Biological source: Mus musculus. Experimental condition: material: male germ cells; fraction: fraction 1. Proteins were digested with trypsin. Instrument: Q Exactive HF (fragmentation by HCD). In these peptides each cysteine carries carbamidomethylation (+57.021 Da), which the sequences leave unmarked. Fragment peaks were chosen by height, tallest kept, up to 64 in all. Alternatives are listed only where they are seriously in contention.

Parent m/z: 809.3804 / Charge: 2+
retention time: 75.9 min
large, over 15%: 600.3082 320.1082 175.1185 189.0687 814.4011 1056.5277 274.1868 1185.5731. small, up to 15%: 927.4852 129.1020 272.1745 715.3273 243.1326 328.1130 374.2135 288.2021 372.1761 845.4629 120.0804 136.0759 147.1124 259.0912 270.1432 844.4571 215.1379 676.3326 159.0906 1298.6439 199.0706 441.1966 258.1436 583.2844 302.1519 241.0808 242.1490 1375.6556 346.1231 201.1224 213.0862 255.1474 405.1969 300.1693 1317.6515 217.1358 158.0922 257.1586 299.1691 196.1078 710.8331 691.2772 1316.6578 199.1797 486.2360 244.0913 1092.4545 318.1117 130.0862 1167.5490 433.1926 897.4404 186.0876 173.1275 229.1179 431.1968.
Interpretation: MGMLEEIVDPEAQR, probability 99%
PTMs: none | Precursor mass error: -4.7 ppm | Intensity explained: 60% | Cleavages seen: 9 of 13 | Protein's organism: Mus musculus | Residues whose order the peaks leave open: M1-G2, V8-D9, P10-E11, A12-Q13
Labelled peaks: 158.09 is y1-NH3 | 175.12 is y1 | 189.07 is b2 | 213.09 is DP internal | 215.14 is LE-CO internal | 241.08 is EE-H2O internal | 243.13 is LE internal | 259.09 is EE internal | 302.15 is GML internal | 320.11 is b3 | 372.18 is LEE internal | 374.21 is y3 | 405.20 is a4 | 431.20 is GMLE internal | 433.19 is b4 | 441.20 is VDPE internal | 583.28 is y5-NH3 | 600.31 is y5 | 691.28 is b6 | 814.40 is y7 | 927.49 is y8 | 1056.53 is y9 | 1185.57 is y10 | 1298.64 is y11